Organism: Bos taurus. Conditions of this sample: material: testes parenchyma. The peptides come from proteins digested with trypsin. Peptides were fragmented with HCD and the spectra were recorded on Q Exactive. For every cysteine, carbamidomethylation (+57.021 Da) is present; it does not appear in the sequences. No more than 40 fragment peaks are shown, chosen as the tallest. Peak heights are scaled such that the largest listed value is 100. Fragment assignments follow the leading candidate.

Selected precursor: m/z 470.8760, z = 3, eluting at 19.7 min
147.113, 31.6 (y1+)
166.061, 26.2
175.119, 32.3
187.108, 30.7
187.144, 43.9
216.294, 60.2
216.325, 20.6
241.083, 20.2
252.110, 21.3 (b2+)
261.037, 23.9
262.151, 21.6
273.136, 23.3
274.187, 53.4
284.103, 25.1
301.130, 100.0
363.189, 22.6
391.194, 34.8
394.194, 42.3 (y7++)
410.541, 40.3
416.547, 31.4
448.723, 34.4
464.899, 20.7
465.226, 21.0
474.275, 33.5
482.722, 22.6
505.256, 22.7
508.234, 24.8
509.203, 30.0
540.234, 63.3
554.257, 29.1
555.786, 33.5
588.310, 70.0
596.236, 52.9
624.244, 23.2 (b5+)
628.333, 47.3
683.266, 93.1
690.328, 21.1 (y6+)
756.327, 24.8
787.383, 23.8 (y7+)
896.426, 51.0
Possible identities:
1. HNEENPGDEEIK (prob. 90%)
PTMs: none
Error: +0.2 ppm
Matched intensity: 11%
Bonds covered: 4 of 11
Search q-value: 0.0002
Protein: Transcriptional regulator ATRX (ATRX, A0AAA9TT27)
Position in protein: 1353-1364
Residues the ladder does not order: H1-N2, E3-N5, G7-I11